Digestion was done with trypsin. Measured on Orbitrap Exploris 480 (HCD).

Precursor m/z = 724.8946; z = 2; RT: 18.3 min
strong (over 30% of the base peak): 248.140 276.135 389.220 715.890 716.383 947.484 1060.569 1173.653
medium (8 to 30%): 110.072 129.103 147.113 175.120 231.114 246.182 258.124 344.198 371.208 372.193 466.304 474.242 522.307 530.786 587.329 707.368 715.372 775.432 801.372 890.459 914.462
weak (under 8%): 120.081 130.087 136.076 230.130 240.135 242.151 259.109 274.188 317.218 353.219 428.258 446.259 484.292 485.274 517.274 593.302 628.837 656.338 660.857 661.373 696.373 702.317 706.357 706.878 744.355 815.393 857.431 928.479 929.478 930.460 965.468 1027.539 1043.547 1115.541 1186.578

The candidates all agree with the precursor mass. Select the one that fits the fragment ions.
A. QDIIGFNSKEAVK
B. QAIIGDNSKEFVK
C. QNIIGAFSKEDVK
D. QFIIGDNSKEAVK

D (QFIIGDNSKEAVK). Matched b and y ions: 6 for A, 3 for B, 3 for C and 15 for D.

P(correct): 0.99
Ions assigned:
947.484 → y9
716.383 → precursor-NH3 2+
1060.569 → y10
715.890 → precursor-H2O 2+
276.135 → b2
389.220 → b3
1173.653 → y11
248.140 → a2
129.103 → y1-H2O
147.113 → y1
372.193 → b3-NH3
258.124 → b2-H2O
530.786 → y10 2+
775.432 → y7
890.459 → y8
371.208 → b3-H2O
587.329 → y11 2+
474.242 → y9 2+
246.182 → y2
317.218 → y3
446.259 → y4
660.857 → y12 2+
929.478 → y9-H2O
130.087 → y1-NH3
593.302 → b11-H2O 2+
485.274 → b4-NH3
484.292 → b4-H2O
930.460 → y9-NH3
1186.578 → b11-NH3
120.081 → immonium F
1043.547 → y10-NH3
259.109 → b2-NH3
1115.541 → b10-NH3
656.338 → b6-H2O